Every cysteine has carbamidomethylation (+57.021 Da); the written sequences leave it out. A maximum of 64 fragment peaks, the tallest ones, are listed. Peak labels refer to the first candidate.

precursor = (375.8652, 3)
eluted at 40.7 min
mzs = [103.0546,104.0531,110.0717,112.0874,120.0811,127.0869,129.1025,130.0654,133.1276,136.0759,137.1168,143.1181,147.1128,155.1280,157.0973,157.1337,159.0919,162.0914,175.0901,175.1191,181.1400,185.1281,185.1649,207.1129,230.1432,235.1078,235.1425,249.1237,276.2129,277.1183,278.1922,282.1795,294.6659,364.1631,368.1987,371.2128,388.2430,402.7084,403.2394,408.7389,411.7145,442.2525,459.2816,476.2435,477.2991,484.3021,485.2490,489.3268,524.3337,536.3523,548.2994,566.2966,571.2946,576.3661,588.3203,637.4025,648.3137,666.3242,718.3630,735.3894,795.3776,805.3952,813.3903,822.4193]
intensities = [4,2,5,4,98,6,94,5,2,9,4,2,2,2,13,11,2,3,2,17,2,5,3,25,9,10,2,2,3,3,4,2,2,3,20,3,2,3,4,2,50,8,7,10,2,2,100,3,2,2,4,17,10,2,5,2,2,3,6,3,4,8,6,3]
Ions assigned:
- 112.0874: Imm-R-NH3
- 120.0811: Imm-F
- 129.1025: a2
- 157.0973: b2
- 175.1191: y1
- 207.1129: FS-CO internal
- 230.1432: y4(2+)
- 235.1078: FS internal
- 249.1237: FE-CO internal
- 277.1183: FE internal
- 294.6659: y5(2+)
- 368.1987: y6(2+)
- 371.2128: y3-NH3
- 388.2430: y3
- 402.7084: y7-H2O(2+)
- 411.7145: y7(2+)
- 442.2525: y4-NH3
- 459.2816: y4
- 476.2435: b9(2+)
- 485.2490: y8(2+)
- 571.2946: y5-NH3
- 588.3203: y5
- 718.3630: y6-NH3
- 735.3894: y6
- 795.3776: b8
- 805.3952: y7-NH3
- 822.4193: y7
Possible identities:
* GVFSFEAGRR, probability 99%
PTMs: none | Molecular formula: C50H76N16O14 | Calculated monoisotopic mass: 1124.5727 Da | Precursor mass error: +1.0 ppm | Share of listed intensity explained: 79% | Cleavages seen: 8 of 9 | Source protein: Docking protein 3 (DOK3, Q7L591) | Position in protein: 272-281 | Measured neutral mass: 1124.574 Da | Stretches of unproven order: G1-V2

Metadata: The material is from Homo sapiens. Recorded for this sample: extract: whole proteome; method: triplex SILAC (light/medium/heavy), basic reversed-phase fractionation, Q Exactive; silac mix: light DMSO, medium lenalidomide 1 uM, heavy lenalidomide 10 uM; fraction: 09. The enzyme used for digestion was trypsin. Fragmented using HCD.